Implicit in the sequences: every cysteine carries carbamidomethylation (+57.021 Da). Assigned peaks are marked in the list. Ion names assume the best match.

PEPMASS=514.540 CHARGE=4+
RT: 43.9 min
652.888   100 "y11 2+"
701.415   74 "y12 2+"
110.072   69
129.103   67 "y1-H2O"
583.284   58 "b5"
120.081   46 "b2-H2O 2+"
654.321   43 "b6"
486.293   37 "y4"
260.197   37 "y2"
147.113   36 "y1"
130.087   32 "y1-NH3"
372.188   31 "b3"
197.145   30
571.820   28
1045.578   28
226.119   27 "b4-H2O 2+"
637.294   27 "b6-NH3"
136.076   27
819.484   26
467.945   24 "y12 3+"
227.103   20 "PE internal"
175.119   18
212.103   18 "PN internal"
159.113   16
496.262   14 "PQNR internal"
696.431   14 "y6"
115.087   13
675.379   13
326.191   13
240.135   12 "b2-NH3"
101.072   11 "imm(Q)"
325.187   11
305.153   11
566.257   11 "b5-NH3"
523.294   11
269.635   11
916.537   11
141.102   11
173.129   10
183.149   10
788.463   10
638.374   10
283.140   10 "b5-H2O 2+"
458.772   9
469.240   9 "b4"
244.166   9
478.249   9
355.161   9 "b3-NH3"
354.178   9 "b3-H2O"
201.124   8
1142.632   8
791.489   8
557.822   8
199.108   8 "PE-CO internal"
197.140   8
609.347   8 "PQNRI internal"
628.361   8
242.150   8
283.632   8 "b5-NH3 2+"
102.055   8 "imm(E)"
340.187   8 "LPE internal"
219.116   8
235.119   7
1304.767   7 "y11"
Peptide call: KQDPNAPPQNRIPLPELK
Assignment confidence: 0.99
PTMs: none
Chemical formula: C91H151N27O27
Calculated monoisotopic mass: 2054.1273 Da
Cleavages seen: 9 of 17
Protein match: Transcription initiation factor TFIID subunit 5 (TAF5, Q15542)
Location: 416-433
Taxon: Homo sapiens
Precursor neutral mass: 2054.131 Da
Order not fixed by the main ion series: K1-D3, P8-I12, P13-L14, P15-E16

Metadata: Species of origin: Homo sapiens. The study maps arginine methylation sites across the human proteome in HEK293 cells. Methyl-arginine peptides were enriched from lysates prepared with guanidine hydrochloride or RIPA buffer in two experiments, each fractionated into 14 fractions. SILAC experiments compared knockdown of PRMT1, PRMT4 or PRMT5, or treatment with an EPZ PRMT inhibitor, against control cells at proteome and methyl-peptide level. Sample details: strain: HEK293; material: cells; fraction: 04. The protease here was trypsin. Fragmentation used: HCD.